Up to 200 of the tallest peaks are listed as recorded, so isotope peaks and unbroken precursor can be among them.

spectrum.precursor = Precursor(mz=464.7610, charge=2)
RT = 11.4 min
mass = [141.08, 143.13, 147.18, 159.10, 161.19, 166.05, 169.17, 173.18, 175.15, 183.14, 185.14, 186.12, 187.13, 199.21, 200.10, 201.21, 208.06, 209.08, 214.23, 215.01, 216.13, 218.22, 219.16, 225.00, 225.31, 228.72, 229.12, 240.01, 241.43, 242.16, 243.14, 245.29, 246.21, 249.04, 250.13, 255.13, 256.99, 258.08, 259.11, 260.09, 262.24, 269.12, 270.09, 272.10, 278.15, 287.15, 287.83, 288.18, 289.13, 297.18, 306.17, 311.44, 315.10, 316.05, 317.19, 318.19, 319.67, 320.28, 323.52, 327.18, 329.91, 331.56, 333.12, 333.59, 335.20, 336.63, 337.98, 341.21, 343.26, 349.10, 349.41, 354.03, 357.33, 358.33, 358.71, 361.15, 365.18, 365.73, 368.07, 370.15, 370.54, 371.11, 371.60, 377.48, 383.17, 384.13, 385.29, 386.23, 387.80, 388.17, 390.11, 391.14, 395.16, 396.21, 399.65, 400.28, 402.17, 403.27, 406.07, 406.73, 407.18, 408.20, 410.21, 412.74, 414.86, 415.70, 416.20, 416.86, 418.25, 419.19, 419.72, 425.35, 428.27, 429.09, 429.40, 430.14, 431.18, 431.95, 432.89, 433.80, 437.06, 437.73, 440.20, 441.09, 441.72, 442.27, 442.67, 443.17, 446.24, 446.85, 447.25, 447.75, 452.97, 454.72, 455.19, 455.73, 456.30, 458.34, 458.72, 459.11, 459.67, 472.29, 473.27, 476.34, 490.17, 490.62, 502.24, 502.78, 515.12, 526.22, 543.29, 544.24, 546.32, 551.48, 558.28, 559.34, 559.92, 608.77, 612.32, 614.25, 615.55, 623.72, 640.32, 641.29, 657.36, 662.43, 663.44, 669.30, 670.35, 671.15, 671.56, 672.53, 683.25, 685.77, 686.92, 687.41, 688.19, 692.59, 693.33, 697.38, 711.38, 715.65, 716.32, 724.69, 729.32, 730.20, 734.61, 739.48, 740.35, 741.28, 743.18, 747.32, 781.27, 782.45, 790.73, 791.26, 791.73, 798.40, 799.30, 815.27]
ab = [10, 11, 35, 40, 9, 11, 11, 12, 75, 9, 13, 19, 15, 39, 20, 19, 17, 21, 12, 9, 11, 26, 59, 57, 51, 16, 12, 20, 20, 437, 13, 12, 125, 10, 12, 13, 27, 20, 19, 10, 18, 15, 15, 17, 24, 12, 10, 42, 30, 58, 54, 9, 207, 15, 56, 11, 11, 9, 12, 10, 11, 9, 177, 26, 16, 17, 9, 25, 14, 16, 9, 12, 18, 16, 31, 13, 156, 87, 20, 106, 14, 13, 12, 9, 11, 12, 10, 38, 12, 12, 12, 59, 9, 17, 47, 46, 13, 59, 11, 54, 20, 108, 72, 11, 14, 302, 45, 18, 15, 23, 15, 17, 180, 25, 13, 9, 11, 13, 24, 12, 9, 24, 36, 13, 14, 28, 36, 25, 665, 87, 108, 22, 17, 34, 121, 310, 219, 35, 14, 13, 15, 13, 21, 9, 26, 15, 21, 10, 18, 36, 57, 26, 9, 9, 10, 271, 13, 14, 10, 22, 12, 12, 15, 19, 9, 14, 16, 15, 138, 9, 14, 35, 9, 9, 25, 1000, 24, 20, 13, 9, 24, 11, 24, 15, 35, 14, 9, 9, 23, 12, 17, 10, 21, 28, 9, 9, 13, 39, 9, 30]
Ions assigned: 147.18 y1, 218.22 y2, 403.27 y4, 502.24 y5, 559.34 y6, 687.41 y7, 408.20 y8++, 242.16 b2, 370.15 b3, 526.22 b5, 711.38 b7, 782.45 b8, 386.23 y4-NH3, 670.35 y7-NH3, 798.40 y8-NH3, 410.21 b4-NH3, 455.73 p-H2O++, 799.30 y8-NH3 isotope
Ranking:
1) IQQGVNAAK: 99%
Modified residues: none
Precursor error: -6.8 ppm
Intensity explained: 33%
Backbone bonds with an ion: 7 of 8
Protein's organism: Prymnesium parvum
Residues the ladder does not order: N6-A7

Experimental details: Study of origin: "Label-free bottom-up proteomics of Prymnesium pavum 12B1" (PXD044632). Sampled organism(s): Prymnesium parvum. Sample details: strain: 12B1; material: lyophilized cell pellet; extract: tryptic peptides (urea/SDS lysate). Protein cleavage by trypsin. Recorded with CID fragmentation (instrument: Orbitrap Fusion). Fragment tolerance: 0.5 m/z.